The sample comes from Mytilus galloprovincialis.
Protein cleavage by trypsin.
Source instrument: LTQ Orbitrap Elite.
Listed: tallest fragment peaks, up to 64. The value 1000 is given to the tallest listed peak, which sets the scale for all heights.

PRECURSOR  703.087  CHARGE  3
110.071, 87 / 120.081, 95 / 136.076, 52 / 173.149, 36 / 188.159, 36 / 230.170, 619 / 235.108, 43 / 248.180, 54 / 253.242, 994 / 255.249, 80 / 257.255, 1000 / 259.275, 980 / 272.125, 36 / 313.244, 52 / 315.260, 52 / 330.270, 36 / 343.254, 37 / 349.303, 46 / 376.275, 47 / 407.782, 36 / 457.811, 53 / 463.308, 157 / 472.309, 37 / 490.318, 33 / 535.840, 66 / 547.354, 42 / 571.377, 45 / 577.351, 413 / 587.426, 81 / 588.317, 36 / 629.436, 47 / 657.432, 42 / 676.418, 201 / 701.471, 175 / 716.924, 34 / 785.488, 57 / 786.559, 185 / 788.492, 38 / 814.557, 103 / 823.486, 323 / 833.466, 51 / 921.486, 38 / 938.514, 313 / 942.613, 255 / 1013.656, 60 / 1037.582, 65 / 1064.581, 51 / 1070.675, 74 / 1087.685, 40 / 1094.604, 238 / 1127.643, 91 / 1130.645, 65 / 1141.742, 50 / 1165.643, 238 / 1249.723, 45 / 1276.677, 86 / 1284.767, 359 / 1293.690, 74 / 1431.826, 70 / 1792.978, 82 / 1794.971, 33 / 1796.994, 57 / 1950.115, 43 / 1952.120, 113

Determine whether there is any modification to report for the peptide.
Yes; a TMT 6/10/11-plex tag on the N-terminus, a TMT 6/10/11-plex tag on K1 and a TMT 6/10/11-plex tag on K12.

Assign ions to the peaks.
{"463.308": "y2", "577.351": "y3", "676.418": "y4", "823.486": "y5", "938.514": "y6", "1037.582": "y7", "1094.604": "y8", "1165.643": "y9", "1293.690": "y10", "587.426": "b1", "701.471": "b2", "814.557": "b3", "407.782": "b3++", "942.613": "b4", "1013.656": "b5", "1070.675": "b6", "535.840": "b6++", "1284.767": "b8", "1431.826": "b9", "921.486": "y6-NH3", "1276.677": "y10-NH3", "786.559": "a3", "272.125": "GVD internal", "472.309": "NK(+229.16) internal", "571.377": "VNK(+229.16) internal", "120.081": "immonium F", "230.170": "cleaved tag"}

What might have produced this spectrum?
(+229.16)-K(+229.16)NIQAGVDFVNK(+229.16)S
Estimated confidence: high, 99%

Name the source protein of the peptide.
Malate dehydrogenase (MGAL_10B042068, A0A8B6C2Y2), residues 329 to 341.

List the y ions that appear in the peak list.
y2, y3, y4, y5, y6, y7, y8, y9 and y10.

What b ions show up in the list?
b1, b2, b3, b4, b5, b6, b8 and b9.

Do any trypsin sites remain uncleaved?
Yes, 2; the enzyme did not cut after K1 and K12.